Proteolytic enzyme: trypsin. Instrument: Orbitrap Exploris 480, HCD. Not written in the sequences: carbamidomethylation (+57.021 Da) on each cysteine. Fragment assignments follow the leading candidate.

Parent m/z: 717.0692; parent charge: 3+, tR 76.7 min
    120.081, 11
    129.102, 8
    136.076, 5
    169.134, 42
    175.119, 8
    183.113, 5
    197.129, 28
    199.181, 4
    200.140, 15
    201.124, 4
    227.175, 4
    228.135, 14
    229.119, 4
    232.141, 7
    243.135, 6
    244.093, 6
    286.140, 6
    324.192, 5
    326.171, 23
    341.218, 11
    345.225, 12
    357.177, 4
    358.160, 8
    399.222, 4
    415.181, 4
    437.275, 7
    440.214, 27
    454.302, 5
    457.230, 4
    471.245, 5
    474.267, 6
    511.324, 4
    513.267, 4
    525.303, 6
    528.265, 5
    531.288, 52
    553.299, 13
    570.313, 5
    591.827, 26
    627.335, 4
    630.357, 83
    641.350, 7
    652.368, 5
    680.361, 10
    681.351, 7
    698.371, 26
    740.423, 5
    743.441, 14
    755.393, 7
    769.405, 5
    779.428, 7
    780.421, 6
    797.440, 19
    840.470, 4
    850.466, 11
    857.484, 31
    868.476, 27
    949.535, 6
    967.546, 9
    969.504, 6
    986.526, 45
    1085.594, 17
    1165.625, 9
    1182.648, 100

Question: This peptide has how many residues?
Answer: The peptide is 20 residues long.

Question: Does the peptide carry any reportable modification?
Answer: The answer is no.

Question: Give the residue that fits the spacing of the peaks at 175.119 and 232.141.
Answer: Gap: 57.022 | Match: glycine (G) | Residue mass: 57.021

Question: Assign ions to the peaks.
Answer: 169.134 internal-VP-28, 175.119 y1, 197.129 internal-VP, 199.181 internal-IL-28, 200.140 a2, 201.124 internal-VE-28, 227.175 internal-IL, 228.135 b2, 229.119 internal-VE, 232.141 y2, 243.135 internal-LE, 244.093 internal-EN, 286.140 internal-DVA, 324.192 b3-17, 326.171 internal-PVE, 341.218 b3, 345.225 y3, 357.177 internal-ENI, 358.160 internal-LED, 399.222 internal-IVGE, 415.181 internal-EDVA, 437.275 b4-17, 440.214 internal-PVEN, 454.302 b4, 457.230 internal-LEDV, 471.245 internal-ILED, 474.267 y4, 531.288 y5, 553.299 internal-PVENI, 591.827 y11(2+), 630.357 y6, 652.368 internal-PVENIV, 680.361 b6-18, 681.351 b6-17, 698.371 b6, 743.441 y7, 779.428 b7-18, 780.421 b7-17, 797.440 b7, 850.466 b8-18, 857.484 y8, 868.476 b8, 949.535 b9-18, 967.546 b9, 969.504 y9-17, 986.526 y9, 1085.594 y10, 1165.625 y11-17, 1182.648 y11

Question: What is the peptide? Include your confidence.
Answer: QVILEDVAVPVENIVGELGR, 99%

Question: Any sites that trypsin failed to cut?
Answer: No, none.

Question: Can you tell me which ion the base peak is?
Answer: The annotation at m/z 1182.648 is y11, which stands for the last 11 residues (PVENIVGELGR), charge 1+.

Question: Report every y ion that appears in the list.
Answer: y1, y2, y3, y4, y5, y6, y7, y8, y9, y10 and y11.